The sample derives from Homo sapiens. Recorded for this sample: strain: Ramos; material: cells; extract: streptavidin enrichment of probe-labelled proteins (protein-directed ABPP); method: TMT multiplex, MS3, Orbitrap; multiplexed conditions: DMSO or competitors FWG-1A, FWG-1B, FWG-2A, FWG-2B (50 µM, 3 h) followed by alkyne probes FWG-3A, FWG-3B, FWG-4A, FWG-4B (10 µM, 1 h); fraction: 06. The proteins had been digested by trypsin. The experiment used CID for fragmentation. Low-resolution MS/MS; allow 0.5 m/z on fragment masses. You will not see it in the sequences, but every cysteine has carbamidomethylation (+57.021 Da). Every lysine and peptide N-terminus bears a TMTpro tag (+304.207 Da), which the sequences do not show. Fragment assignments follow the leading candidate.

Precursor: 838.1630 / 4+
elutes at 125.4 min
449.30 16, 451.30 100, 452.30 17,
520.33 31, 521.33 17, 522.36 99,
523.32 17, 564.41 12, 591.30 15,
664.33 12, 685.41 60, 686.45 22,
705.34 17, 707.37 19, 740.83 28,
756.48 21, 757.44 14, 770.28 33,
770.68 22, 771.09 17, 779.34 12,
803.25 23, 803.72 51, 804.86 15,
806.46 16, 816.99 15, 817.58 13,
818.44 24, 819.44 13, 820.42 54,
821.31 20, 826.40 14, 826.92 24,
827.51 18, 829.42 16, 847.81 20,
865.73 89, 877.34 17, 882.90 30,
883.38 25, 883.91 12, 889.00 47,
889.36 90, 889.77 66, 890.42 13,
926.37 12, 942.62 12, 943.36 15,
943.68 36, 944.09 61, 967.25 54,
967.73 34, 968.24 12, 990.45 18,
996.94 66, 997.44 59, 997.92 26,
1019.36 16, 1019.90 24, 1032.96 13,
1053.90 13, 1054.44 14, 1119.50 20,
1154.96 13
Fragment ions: 451.30 y1, 452.30 y1 isotope, 522.36 y2, 523.32 y2 isotope, 685.41 y3, 686.45 y3 isotope, 756.48 y4, 818.44 b12++, 827.51 y5, 882.90 b13++, 926.37 b14++, 942.62 y6, 944.09 y23+++, 1019.36 b15++, 1119.50 b17++, 1154.96 b18++
Putative IDs:
1. SEIESDGHEFEAESWSLAVDAAYAK: confident, 99%
Elemental formula: C136[13C]14H223N31[15N]4O51
Calculated monoisotopic mass: 3348.6283 Da
Precursor error: -1.6 ppm
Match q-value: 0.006
Protein match: Rho guanine nucleotide exchange factor 18 (ARHGEF18, Q6ZSZ5)
Position in protein: 415-439
Species: Homo sapiens
Observed mass: 3348.623 Da
Residues the ladder does not order: S1-E2, I3-A12, S16-L17